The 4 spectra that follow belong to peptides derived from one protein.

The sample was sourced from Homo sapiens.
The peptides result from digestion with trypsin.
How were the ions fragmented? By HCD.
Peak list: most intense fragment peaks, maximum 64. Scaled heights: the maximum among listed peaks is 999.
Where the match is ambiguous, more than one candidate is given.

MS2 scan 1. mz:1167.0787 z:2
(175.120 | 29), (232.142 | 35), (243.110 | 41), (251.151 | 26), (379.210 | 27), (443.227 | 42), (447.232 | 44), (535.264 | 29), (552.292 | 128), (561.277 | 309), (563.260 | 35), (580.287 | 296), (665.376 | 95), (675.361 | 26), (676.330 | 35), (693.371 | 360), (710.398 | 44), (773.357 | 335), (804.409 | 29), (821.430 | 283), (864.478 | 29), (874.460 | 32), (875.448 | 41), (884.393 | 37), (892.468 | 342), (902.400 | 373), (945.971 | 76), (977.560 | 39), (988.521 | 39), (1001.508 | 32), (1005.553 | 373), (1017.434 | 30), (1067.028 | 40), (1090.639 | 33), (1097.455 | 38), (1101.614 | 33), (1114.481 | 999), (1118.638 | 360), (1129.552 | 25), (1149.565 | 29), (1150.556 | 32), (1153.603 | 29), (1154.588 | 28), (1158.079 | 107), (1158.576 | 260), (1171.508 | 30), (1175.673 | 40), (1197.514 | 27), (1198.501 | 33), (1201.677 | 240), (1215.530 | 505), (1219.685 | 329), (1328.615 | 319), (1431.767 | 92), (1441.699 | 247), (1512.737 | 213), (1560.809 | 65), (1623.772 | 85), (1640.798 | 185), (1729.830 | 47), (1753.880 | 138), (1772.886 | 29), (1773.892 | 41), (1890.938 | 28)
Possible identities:
1. SLNQHLQALLTPDEPDNSQGR (99%)
Fragment assignments:
ion	m/z
y1	175.120
y2	232.142
y4	447.232
y5	561.277
y7	773.357
y8	902.400
y9	1017.434
y10	1114.481
y11	1215.530
y12	1328.615
y13	1441.699
y14	1512.737
y15	1640.798
y16	1753.880
y17	1890.938
y17(2+)	945.971
y19(2+)	1067.028
b4	443.227
b5	580.287
b6	693.371
b7	821.430
b8	892.468
b9	1005.553
b10	1118.638
b11	1219.685
b13	1431.767
b14	1560.809
b16	1772.886
y8-H2O	884.393
y10-NH3	1097.455
y11-H2O	1197.514
y11-NH3	1198.501
y15-NH3	1623.772
b5-NH3	563.260
b6-H2O	675.361
b7-NH3	804.409
b8-H2O	874.460
b8-NH3	875.448
b9-NH3	988.521
b10-NH3	1101.614
b11-H2O	1201.677
a5	552.292
a6	665.376
a8	864.478
a9	977.560
a10	1090.639
p-H2O(2+)	1158.079
p-NH3(2+)	1158.576
internal-NQ	243.110
internal-HL	251.151
internal-QHL	379.210
b16+i	1773.892

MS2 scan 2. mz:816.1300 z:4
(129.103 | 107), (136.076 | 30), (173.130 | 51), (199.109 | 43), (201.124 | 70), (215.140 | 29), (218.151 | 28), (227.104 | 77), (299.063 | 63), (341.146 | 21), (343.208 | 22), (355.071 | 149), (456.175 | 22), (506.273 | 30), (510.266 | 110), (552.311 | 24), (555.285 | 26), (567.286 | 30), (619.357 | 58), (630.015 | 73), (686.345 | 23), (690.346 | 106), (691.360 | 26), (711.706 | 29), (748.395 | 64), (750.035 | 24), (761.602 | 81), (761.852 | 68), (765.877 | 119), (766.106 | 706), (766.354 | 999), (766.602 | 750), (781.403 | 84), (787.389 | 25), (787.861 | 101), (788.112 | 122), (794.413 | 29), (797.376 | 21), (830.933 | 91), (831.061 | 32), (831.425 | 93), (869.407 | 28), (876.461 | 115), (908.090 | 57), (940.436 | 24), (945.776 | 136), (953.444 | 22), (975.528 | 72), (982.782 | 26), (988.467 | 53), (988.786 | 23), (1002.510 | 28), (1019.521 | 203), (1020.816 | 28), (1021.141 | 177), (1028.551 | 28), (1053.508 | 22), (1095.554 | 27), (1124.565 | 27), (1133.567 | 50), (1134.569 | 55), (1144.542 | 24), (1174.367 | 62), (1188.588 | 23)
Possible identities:
1. LSPENDDDEDEDVKVEEAEKVQELYAPR (99%)
Fragment assignments:
ion	m/z
y3	343.208
y4	506.273
y5	619.357
y6	748.395
y7	876.461
y8	975.528
y9(2+)	552.311
y13(2+)	781.403
y14(2+)	830.933
y16(3+)	630.015
y20(2+)	1188.588
y21(3+)	831.061
y22(3+)	869.407
y24(3+)	945.776
y25(3+)	988.786
y26(3+)	1021.141
y26(4+)	766.106
y27(4+)	787.861
b2	201.124
a2	173.130
internal-PEN	341.146
internal-PEND	456.175
Imm-Y	136.076
y26(4+)+i	766.354
y26(4+)+2i	766.602
y27(4+)+i	788.112

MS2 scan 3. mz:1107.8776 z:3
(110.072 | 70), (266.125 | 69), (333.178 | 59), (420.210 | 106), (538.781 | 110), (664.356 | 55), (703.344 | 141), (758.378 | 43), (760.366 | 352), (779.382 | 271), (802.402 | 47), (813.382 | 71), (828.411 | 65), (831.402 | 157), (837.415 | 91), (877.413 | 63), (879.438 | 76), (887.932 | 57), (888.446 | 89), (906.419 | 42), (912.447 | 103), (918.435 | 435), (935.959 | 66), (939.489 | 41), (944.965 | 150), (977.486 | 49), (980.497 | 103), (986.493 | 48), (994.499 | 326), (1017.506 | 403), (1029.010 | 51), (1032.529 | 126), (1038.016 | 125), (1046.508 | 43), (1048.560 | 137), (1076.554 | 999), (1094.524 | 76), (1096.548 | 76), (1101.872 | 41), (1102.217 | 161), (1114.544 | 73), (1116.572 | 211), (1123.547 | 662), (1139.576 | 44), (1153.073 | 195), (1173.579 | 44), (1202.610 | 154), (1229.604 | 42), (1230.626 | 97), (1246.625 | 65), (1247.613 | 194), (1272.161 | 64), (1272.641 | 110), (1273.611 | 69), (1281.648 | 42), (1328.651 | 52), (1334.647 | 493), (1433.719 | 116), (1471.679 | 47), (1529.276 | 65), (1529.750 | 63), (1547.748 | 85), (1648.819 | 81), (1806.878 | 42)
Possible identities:
1. HQELRDPTVPGPTSSATNVSMVVSAGPWSGEK (99%)
Fragment assignments:
ion	m/z
y3	333.178
y4	420.210
y6	703.344
y7	760.366
y8	831.402
y9	918.435
y10	1017.506
y11	1116.572
y12	1247.613
y13	1334.647
y14	1433.719
y15	1547.748
y16	1648.819
y18	1806.878
y21(2+)	1046.508
y23(2+)	1123.547
b2	266.125
b5	664.356
b6	779.382
b8	977.486
b9	1076.554
b9(2+)	538.781
b11	1230.626
b14(2+)	758.378
b16(2+)	837.415
b18(2+)	944.965
b19(2+)	994.499
b20(2+)	1038.016
b22(2+)	1153.073
b23(2+)	1202.610
b25(2+)	1281.648
y12-H2O	1229.604
y15-H2O	1529.750
y23-H2O(2+)	1114.544
b16-H2O(2+)	828.411
b17-NH3(2+)	879.438
b18-H2O(2+)	935.959
b20-H2O(2+)	1029.010
b21-H2O(2+)	1094.524
b25-H2O(2+)	1272.641
a9	1048.560
p-H2O(3+)	1101.872
Imm-H	110.072

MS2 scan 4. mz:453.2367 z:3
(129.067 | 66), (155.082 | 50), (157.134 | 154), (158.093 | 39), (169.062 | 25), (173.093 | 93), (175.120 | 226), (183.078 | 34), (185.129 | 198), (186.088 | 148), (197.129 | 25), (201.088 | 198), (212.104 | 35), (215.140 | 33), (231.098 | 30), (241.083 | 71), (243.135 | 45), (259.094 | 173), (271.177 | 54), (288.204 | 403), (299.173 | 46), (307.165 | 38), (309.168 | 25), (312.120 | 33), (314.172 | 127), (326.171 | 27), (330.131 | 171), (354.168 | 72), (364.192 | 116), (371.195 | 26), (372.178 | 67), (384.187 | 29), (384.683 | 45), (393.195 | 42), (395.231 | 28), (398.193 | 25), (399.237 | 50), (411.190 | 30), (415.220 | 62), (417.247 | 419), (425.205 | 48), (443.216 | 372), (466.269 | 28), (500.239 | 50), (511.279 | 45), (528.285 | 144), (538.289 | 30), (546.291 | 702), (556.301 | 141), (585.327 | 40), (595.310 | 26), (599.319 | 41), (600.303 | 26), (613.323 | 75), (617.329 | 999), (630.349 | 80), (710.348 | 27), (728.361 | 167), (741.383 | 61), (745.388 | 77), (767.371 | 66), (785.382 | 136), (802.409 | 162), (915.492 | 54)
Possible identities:
1. LAEELGQAEELR (99%)
Fragment assignments:
ion	m/z
y1	175.120
y2	288.204
y3	417.247
y4	546.291
y5	617.329
y5(2+)	309.168
y6	745.388
y7	802.409
y8	915.492
b2	185.129
b3	314.172
b4	443.216
b5	556.301
b6	613.323
b7	741.383
y1-NH3	158.093
y2-NH3	271.177
y3-H2O	399.237
y4-H2O	528.285
y5-H2O	599.319
y5-NH3	600.303
y6-NH3	728.361
y6-H2O(2+)	364.192
y7-NH3	785.382
y7-NH3(2+)	393.195
b4-H2O	425.205
b5-H2O	538.289
b6-H2O	595.310
a2	157.134
a4	415.220
a6	585.327
internal-AE-CO	173.093
internal-AE-H2O	183.078
internal-GQ	186.088
internal-AE	201.088
internal-EL-CO	215.140
internal-EE-CO	231.098
internal-EE-H2O	241.083
internal-EL	243.135
internal-EE	259.094
internal-LGQ	299.173
internal-AEE-H2O	312.120
internal-AEE	330.131
internal-EEL-H2O	354.168
internal-EEL	372.178

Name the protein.
NBPF family member NBPF3 (NBPF3, Q9H094).

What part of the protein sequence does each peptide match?
HQELRDPTVPGPTSSATNVSMVVSAGPWSGEK (37-68), LAEELGQAEELR (138-149), SLNQHLQALLTPDEPDNSQGR (178-198), LSPENDDDEDEDVKVEEAEKVQELYAPR (218-245).

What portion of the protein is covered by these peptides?
Out of 633 residues, 93; that is 15%.